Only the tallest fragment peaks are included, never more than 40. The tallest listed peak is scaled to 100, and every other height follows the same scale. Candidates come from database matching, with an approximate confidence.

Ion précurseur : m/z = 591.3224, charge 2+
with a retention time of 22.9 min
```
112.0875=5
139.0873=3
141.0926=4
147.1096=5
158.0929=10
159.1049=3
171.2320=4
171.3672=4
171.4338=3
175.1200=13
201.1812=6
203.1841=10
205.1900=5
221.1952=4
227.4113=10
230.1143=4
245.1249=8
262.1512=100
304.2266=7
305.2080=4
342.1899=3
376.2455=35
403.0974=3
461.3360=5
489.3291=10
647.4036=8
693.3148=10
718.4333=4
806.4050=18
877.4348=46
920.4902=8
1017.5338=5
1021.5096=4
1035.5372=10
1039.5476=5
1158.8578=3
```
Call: [iTRAQ8plex]-ALTGASDSR (very strong, 99%)
Chemical formula: C41[13C]7H84N15[15N]O18
Calculated monoisotopic mass: 1180.6355 Da
Precursor mass error: -4.4 ppm
Explained intensity: 61%
Backbone bonds with an ion: 6 of 8
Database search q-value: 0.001
Neutral mass: 1180.630 Da
Residues the ladder does not order: T3-G4, S6-D7
Peak assignments: 175.1200 -> y1, 262.1512 -> y2, 693.3148 -> y7, 806.4050 -> y8, 376.2455 -> b1, 489.3291 -> b2, 647.4036 -> b4, 718.4333 -> b5, 920.4902 -> b7, 158.0929 -> y1-NH3, 245.1249 -> y2-NH3, 461.3360 -> a2, 230.1143 -> int(TGA), 112.0875 -> imm R-NH3

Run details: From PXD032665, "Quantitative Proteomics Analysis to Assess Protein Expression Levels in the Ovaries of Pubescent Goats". Sample origin: Capra hircus. The sample: strain: Anhui white goat; material: ovary; itraq mix: prepubertal and pubertal ovaries. Digestion enzyme: trypsin. Run on Q Exactive HF.